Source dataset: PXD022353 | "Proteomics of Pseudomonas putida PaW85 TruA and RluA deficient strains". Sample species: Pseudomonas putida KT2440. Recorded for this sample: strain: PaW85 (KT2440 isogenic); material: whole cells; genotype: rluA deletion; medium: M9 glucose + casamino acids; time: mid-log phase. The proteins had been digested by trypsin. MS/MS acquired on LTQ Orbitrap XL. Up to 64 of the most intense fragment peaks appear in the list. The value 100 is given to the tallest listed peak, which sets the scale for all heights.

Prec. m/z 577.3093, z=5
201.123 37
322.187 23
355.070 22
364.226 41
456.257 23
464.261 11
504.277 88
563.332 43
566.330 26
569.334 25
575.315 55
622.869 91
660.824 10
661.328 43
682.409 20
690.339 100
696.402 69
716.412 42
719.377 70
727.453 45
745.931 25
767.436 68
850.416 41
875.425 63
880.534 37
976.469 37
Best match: ALHAAVKPIETLFVVDAMTGQDAANTAK (0.90)
Mods: none
Chemical formula: C127H208N34O40S
Calculated monoisotopic mass: 2881.5008 Da
Protein match: Signal recognition particle protein (ffh, Q88MV7)
Species: Pseudomonas putida
Neutral mass: 2881.510 Da
Marked peaks: 504.277 = y5, 575.315 = y6, 690.339 = y7, 875.425 = y9, 976.469 = y10, 322.187 = b3, 464.261 = b5, 563.332 = b6, 566.330 = b11^2+, 622.869 = b12^2+, 696.402 = b13^2+, 745.931 = b14^2+, 201.123 = y2-NH3